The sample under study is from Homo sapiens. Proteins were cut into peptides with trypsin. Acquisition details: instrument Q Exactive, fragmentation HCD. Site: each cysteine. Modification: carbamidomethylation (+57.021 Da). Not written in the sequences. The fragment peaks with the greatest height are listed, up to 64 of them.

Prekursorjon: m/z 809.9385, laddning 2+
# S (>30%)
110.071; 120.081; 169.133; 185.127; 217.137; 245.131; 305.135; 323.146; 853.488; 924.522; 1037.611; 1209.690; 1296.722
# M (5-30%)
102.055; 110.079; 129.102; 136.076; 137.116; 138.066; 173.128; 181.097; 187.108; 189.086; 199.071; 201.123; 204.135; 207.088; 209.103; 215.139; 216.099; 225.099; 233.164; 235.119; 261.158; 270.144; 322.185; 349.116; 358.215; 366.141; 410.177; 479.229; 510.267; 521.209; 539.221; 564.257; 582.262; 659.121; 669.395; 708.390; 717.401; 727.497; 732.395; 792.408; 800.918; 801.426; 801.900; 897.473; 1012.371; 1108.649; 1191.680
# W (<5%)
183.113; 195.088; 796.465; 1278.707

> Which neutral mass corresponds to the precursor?
The neutral mass is 1617.862 Da, from (m/z − 1.00728) × 2.

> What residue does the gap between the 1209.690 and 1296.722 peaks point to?
For a gap of 87.032, the match is serine (S), with residue mass 87.032.

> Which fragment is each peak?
[(185.127, "y1+"), (322.185, "y2+"), (796.465, "y6+"), (853.488, "y7+"), (924.522, "y8+"), (1037.611, "y9+"), (1108.649, "y10+"), (1209.690, "y11+"), (1296.722, "y12+"), (717.401, "y13++"), (323.146, "b3+"), (410.177, "b4+"), (582.262, "b6+"), (1191.680, "y11-H2O+"), (1278.707, "y12-H2O+"), (708.390, "y13-H2O++"), (305.135, "b3-H2O+"), (564.257, "b6-H2O+"), (510.267, "b11-H2O++"), (801.426, "p-NH3++"), (189.086, "int ST"), (207.088, "int HS-H2O"), (209.103, "int AH"), (215.139, "int LT"), (225.099, "int HS"), (233.164, "int FL-CO"), (261.158, "int FL"), (110.071, "H immonium"), (120.081, "F immonium")]

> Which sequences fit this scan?
NAHSTAIAGLTFLHR(+10.01) (99%)